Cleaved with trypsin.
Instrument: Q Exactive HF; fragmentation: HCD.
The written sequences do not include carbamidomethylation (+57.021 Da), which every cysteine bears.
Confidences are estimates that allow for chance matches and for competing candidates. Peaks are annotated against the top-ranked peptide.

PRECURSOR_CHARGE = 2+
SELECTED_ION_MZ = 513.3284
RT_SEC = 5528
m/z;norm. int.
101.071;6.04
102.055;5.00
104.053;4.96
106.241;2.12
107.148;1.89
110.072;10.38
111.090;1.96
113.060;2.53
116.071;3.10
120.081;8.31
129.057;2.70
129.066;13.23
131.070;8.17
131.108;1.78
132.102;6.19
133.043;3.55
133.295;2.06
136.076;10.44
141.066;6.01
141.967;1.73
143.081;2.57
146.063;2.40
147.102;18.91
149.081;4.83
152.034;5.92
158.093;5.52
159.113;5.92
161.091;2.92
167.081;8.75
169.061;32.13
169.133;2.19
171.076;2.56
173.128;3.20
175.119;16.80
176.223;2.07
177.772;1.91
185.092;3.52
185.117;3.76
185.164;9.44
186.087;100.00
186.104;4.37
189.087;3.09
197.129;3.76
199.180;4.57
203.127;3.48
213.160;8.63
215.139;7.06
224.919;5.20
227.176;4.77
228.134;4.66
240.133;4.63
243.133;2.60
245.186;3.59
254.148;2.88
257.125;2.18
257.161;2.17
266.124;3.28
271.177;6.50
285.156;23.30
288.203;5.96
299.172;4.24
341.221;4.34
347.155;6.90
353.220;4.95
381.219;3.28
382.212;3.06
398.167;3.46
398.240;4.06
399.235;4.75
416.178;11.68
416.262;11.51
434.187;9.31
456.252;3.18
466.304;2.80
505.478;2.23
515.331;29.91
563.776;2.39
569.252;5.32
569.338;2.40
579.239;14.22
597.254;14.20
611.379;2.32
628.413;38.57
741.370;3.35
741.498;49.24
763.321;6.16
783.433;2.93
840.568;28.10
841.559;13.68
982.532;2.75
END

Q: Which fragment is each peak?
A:
y(1) +R: 175.12
y(2) +L: 288.20
y(3) +Q: 416.26
y(4) +V: 515.33
y(5) +L: 628.41
y(6) +L: 741.50
y(7) +V: 840.57
b(2) +GQ: 186.09
b(3) +V: 285.16
b(4) +L: 398.24
y(2)-NH3: 271.18
y(3)-NH3: 399.24
b(2)-NH3: 169.06
a(2): 158.09
a(3): 257.16
internal VL-CO: 185.16
internal LL-CO: 199.18
internal VL: 213.16
internal LL: 227.18
internal QV: 228.13
internal QVL: 341.22
imm(Q): 101.07

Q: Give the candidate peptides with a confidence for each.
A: GQVLLVQLR
P(correct): 99%

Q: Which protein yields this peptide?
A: Calpain catalytic domain-containing protein (CHLRE_17g728300v5, A0A2K3CQR8), residues 319 to 327.

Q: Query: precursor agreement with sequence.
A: The expected m/z is 513.3269, making the error +2.9 ppm.